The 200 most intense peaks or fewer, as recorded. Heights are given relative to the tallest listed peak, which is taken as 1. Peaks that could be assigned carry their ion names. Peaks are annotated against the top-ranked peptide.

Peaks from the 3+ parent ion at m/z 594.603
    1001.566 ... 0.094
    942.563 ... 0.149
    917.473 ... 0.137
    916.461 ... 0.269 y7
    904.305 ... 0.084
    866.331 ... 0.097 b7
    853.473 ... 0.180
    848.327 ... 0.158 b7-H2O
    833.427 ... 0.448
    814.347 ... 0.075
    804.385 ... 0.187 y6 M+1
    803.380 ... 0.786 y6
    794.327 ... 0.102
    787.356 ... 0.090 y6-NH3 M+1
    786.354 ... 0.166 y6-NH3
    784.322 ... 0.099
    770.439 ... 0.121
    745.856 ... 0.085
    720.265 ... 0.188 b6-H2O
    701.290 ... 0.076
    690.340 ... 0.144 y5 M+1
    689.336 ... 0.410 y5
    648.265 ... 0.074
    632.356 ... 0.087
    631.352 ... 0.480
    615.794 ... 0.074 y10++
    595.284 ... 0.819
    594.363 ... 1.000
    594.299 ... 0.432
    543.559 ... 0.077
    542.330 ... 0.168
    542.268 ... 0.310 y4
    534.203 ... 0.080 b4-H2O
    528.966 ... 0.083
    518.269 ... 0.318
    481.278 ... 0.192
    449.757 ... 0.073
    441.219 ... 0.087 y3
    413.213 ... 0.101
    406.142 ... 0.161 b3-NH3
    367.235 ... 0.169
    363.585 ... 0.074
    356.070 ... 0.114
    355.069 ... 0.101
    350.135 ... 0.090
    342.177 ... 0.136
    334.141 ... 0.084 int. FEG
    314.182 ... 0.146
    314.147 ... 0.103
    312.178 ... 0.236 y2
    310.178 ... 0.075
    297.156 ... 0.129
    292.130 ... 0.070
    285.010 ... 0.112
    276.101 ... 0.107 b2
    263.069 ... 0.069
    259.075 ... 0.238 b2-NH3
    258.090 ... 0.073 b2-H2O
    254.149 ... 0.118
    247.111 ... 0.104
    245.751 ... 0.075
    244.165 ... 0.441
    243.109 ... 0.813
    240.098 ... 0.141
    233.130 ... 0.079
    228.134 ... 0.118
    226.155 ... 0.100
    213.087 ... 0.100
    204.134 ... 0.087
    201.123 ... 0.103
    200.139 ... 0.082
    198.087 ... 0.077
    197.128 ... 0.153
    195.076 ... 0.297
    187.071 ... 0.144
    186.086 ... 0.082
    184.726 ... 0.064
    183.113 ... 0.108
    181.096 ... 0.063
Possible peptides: {"QM[Oxidation]FEGEQINFTEHR": 0.99}
Modified residues: oxidation on M2; Theoretical neutral mass: 1780.7839 Da; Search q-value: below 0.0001; Protein: Glucose-6-phosphate isomerase (pgi, Q8KDQ7); Protein positions: 77-90

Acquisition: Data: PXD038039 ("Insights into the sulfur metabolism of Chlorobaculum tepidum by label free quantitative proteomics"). The material is from Chlorobaculum tepidum TLS. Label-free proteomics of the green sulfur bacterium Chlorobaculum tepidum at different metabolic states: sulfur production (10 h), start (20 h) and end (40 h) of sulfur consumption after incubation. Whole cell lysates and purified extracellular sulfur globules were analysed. Sample conditions: material: whole cell lysate; time: 20 hours post incubation. The proteins had been digested by trypsin. For these spectra the fragmentation method was HCD.